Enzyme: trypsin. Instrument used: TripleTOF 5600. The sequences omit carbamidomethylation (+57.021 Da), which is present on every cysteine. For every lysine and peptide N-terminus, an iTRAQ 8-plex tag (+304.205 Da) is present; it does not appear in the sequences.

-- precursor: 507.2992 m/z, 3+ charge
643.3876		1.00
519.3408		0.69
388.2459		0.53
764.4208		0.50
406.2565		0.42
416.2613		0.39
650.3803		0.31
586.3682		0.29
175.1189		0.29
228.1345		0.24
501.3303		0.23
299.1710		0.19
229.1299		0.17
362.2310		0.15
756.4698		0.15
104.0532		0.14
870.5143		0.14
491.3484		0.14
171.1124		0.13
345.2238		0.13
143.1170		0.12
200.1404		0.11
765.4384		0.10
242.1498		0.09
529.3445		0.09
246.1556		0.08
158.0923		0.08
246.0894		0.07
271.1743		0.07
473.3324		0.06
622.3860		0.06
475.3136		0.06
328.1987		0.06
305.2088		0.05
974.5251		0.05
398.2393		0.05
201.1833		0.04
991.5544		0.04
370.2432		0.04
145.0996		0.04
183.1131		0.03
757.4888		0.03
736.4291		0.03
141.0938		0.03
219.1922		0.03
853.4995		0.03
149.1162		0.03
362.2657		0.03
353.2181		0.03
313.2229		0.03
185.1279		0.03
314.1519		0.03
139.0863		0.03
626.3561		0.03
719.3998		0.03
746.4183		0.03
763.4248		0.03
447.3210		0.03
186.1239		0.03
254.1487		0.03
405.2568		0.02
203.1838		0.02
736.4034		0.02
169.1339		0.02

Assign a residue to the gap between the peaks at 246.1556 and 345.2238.
Gap 99.0682: valine (V), residue mass 99.0684.

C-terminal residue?
The residue is arginine (R).

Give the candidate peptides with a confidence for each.
#1 TLMNLGGLAVAR (confidence 99%)

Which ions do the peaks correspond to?
104.0532 (immonium M); 143.1170 (int LG-CO); 158.0923 (y1-NH3); 171.1124 (int LG); 175.1189 (y1); 185.1279 (int LA); 200.1404 (int NL-CO); 228.1345 (int NL); 229.1299 (y2-NH3); 242.1498 (int GLA); 246.0894 (int MN); 246.1556 (y2); 299.1710 (int GGLA); 328.1987 (y3-NH3); 345.2238 (y3); 406.2565 (b1); 416.2613 (y4); 491.3484 (a2); 501.3303 (b2-H2O); 519.3408 (b2); 529.3445 (y5); 586.3682 (y6); 622.3860 (a3); 626.3561 (y7-NH3); 643.3876 (y7); 650.3803 (b3); 736.4291 (a4); 746.4183 (b4-H2O); 756.4698 (y8); 764.4208 (b4); 870.5143 (y9); 974.5251 (b7-NH3); 991.5544 (b7)

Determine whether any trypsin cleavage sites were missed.
Count: 0.

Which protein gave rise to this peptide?
Transgelin (TAGLN2, A0ABI7XMM5), residues 196 to 207.